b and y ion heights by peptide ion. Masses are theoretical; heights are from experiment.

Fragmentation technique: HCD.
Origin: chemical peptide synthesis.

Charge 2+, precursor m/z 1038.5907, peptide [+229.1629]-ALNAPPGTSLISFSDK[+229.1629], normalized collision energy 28
301.207	12	b1
376.276	37	y1
414.291	15	b2
491.303	4	y2
528.334	28	b3
578.335	8	y3
599.371	88	b4
690.882	2	y11(2+)
696.424	7	b5
725.403	6	y4
739.409	46	y12(2+)
774.927	2	y13(2+)
812.435	15	y5
850.498	3	b7
888.491	2	y15(2+)
925.519	4	y6
951.546	5	b8
1038.578	999	b9
1125.635	4	y8
1151.662	3	b10
1264.746	6	b11
1283.704	4	y10
1351.778	2	b12
1380.757	13	y11
1477.810	47	y12
1498.847	2	b13
1548.847	8	y13
1662.890	4	y14
1700.906	6	b15

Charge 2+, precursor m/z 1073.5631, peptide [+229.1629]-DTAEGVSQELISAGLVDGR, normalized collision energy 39
175.119	90	y1
232.140	999	y2
345.197	320	b1
347.167	60	y3
446.245	220	b2
517.282	190	b3
559.320	20	y5
616.341	80	y6
646.325	260	b4
687.378	70	y7
703.346	320	b5
774.410	270	y8
802.414	240	b6
887.495	70	y9
889.446	100	b7
1000.579	110	y10
1017.505	70	b8
1129.621	50	y11
1146.548	190	b9
1257.680	30	y12
1259.632	100	b10
1344.712	150	y13
1372.716	40	b11
1443.780	20	y14
1459.748	20	b12
1500.802	110	y15
1587.806	10	b14
1629.844	30	y16
1700.890	30	b15
1801.929	30	y18

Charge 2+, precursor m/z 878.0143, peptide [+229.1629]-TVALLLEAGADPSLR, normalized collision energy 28
175.119	50	y1
331.218	60	b1
430.286	60	b2
472.288	999	y4
501.323	70	b3
587.315	10	y5
614.407	80	b4
715.373	30	y7
727.492	80	b5
786.410	40	y8
840.576	50	b6
915.453	30	y9
969.618	40	b7
1028.537	20	y10
1040.655	30	b8
1141.621	10	y11
1283.741	110	b11

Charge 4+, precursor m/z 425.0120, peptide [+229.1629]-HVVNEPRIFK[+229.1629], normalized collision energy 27
184.118	50	b1(2+)
233.652	70	b2(2+)
283.187	60	b3(2+)
340.208	80	b4(2+)
367.229	470	b1
376.276	40	y1
404.729	70	b5(2+)
411.250	10	y8(3+)
445.295	579	y5(2+)
466.298	340	b2
509.816	80	y6(2+)
523.344	20	y2
565.366	40	b3
566.837	999	y7(2+)
616.372	290	y8(2+)
636.428	20	y3
665.906	20	y9(2+)
679.409	20	b4

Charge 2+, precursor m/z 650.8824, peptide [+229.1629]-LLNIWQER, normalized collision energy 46
175.119	500	y1
304.162	80	y2
343.254	480	b1
432.220	50	y3
456.338	370	b2
570.381	999	b3
618.299	90	y4
683.465	230	b4
731.383	40	y5
845.426	50	y6
869.545	20	b5
958.510	70	y7

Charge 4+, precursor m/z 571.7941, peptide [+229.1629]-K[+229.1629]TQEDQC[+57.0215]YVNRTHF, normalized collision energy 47
166.086	90	y1
294.218	60	b1(2+)
303.145	130	y2
344.742	120	b2(2+)
404.193	40	y3
408.771	250	b3(2+)
473.292	210	b4(2+)
530.806	999	b5(2+)
560.294	30	y4
587.428	30	b1
594.835	170	b6(2+)
661.344	90	b12(3+)
674.337	140	y5
674.850	60	b7(2+)
756.382	40	b8(2+)
773.405	120	y6
862.938	20	b10(2+)
936.469	40	y7
1060.604	40	b5
1096.499	20	y8
1188.662	20	b6

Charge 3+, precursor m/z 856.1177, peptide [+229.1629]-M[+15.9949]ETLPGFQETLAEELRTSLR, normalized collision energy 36
175.119	581	y1
288.203	46	y2
316.696	23	y5(2+)
373.238	349	y6(2+)
375.235	70	y3
377.206	70	b1
437.759	209	y7(2+)
476.283	163	y4
502.280	23	y8(2+)
506.248	70	b2
537.799	46	y9(2+)
594.341	70	y10(2+)
607.296	139	b3
644.865	302	y11(2+)
709.386	70	y12(2+)
720.380	511	b4
745.468	46	y6
773.415	93	y13(2+)
846.949	93	y14(2+)
874.454	163	b6
875.460	116	y15(2+)
923.987	999	y16(2+)
980.529	488	y17(2+)
1003.553	46	y8
1021.523	116	b7
1031.052	349	y18(2+)
1074.590	93	y9
1095.574	372	y19(2+)
1096.559	93	b17(2+)
1140.075	46	b18(2+)
1149.581	23	b8
1187.674	70	y10
1196.617	93	b19(2+)
1278.624	46	b9
1288.722	70	y11
1379.671	23	b10
1417.765	23	y12